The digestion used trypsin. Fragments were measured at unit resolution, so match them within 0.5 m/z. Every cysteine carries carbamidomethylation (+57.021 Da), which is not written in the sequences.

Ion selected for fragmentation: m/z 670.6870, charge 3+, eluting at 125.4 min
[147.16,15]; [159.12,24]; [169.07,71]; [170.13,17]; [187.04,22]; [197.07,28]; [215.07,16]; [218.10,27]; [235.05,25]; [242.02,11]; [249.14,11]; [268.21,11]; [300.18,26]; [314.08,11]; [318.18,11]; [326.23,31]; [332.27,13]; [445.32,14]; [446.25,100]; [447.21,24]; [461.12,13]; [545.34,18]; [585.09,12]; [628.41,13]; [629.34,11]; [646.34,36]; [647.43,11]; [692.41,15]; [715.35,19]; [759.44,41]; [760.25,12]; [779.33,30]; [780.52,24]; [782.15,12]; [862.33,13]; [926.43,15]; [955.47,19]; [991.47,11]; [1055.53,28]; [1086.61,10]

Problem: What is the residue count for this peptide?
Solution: It has 18 residues.

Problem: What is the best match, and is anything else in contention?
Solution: GKFALEIPVEFSM(ox)VPMAK
Match confidence: near certain

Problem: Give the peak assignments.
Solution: y1 (147.16), y2 (218.10), y4 (446.25), y5 (545.34), y6 (692.41), y7 (779.33), y8 (926.43), y9 (1055.53), b6 (646.34), b7 (759.44), b9 (955.47), y3-NH3 (332.27), b2-NH3 (169.07), b6-H2O (628.41), y4+i (447.21), b6+i (647.43), b7+i (760.25)